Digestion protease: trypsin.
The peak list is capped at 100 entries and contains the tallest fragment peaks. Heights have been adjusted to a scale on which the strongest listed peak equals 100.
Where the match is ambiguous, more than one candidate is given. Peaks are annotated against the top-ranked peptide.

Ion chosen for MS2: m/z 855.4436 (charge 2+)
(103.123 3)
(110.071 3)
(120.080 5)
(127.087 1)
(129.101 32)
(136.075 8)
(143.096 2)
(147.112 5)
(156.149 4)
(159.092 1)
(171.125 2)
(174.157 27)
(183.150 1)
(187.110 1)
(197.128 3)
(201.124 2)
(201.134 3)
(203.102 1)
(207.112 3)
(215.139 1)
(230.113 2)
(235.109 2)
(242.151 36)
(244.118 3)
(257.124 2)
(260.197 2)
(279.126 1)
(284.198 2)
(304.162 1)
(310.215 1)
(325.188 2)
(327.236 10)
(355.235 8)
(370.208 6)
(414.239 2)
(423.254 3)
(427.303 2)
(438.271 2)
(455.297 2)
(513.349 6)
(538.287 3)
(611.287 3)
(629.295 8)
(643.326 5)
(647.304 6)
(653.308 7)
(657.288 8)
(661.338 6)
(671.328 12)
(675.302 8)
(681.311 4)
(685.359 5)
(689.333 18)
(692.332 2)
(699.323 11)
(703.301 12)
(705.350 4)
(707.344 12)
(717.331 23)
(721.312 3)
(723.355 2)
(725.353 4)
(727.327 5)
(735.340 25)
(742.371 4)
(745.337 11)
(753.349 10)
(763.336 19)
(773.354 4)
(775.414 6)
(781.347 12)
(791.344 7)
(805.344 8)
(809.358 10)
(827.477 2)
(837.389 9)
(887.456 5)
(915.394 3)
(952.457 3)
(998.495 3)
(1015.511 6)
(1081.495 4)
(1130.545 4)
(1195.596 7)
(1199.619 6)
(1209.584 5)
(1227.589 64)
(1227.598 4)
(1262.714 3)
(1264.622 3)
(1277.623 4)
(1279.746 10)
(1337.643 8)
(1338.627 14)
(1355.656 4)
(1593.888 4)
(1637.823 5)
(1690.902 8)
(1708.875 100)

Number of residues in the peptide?
Number of residues: 15.

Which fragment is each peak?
[(147.112, "y1 +K"), (260.197, "y2 +I"), (423.254, "y3 +Y"), (538.287, "y4 +D"), (685.359, "y5 +F"), (887.456, "y7 +TT"), (1015.511, "y8 +Q"), (1130.545, "y9 +D"), (1227.589, "y10 +P"), (1355.656, "y11 +Q"), (242.151, "b3 +AGL"), (355.235, "b4 +I"), (129.101, "y1-18"), (998.495, "y8-17"), (1209.584, "y10-18"), (1337.643, "y11-18"), (1338.627, "y11-17"), (284.198, "internal GLI"), (120.080, "immonium F"), (136.075, "immonium Y")]

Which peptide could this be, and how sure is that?
AGLIQPDQTTFDYIK [0.99]

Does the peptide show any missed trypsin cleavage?
It has none.